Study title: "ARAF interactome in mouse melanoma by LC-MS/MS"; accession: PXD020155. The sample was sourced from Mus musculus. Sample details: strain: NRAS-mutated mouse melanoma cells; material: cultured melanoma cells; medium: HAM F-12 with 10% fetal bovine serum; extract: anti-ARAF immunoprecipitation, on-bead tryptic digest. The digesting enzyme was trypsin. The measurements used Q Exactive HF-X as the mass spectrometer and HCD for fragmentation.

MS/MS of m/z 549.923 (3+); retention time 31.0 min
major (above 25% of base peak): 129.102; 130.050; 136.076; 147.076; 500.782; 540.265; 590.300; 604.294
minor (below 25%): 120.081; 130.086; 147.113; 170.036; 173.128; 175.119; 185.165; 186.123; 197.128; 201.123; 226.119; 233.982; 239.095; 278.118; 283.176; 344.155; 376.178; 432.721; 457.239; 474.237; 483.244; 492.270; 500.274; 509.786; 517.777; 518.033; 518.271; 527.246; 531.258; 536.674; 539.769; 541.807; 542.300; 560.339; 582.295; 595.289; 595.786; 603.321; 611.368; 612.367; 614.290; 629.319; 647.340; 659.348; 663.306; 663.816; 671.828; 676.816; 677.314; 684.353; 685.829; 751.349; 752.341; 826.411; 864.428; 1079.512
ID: EERQAHLTNQYMQ
Chance of being right: 0.99
Modified residues: none
Elemental formula: C68H106N22O24S
Monoisotopic mass: 1646.7471 Da
Share of listed intensity explained: 50%
Backbone bonds with an ion: 8 of 12
Taxon: Mus musculus
Neutral mass: 1646.747 Da
Order taken from the database: E1-A5
Annotated peaks:
604.294  b10++
147.076  y1
136.076  Imm-Y
130.050  y1-NH3
540.265  b9++
595.786  b10-NH3++
751.349  b6
685.829  b11++
278.118  y2
595.289  b10-H2O++
531.258  b9-H2O++
376.178  b6++
864.428  b7
483.244  b8++
474.237  b8-H2O++
614.290  b5
432.721  b7++
677.314  b11-NH3++
344.155  int(TNQ)
457.239  int(LTNQ)
676.816  b11-H2O++